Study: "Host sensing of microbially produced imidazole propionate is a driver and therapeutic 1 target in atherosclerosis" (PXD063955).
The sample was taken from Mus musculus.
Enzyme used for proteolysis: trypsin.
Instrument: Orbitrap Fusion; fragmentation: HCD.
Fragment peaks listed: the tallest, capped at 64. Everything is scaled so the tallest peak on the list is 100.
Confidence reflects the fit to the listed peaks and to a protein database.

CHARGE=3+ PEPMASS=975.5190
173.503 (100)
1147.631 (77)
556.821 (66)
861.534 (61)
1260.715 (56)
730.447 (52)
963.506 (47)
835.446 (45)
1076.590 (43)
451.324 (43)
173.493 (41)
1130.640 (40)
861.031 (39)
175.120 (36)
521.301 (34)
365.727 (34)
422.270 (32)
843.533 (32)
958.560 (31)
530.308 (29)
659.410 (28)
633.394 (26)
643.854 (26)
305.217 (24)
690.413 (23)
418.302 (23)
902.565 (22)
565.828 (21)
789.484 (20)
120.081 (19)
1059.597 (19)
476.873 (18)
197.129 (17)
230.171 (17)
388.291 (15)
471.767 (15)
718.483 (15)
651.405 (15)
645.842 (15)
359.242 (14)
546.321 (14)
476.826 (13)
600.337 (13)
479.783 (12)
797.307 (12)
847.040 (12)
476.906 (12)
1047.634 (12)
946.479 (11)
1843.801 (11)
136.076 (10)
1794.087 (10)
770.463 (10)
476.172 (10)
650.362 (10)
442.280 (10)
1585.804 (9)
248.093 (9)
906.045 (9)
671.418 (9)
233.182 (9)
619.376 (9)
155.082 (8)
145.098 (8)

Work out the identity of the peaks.
175.12	y1 +R
359.24	y3 +AI
650.36	y5 +YQ
835.45	y7 +NA
963.51	y8 +Q
1076.59	y9 +L
1147.63	y10 +A
1260.72	y11 +L
546.32	b3 +(tmtpro)-GPS
659.41	b4 +I
730.45	b5 +A
843.53	b6 +L
958.56	b7 +D
1059.60	b8 +T
1130.64	b9 +A
946.48	y8-17
136.08	imm(Y)
305.22	intact tag

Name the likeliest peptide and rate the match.
(tmtpro)-GPSIALDTAC(cam)SSSLLALQNAYQAIR (almost certain, 99%)

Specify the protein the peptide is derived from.
Fatty acid synthase (Fasn, P19096), residues 152 to 176.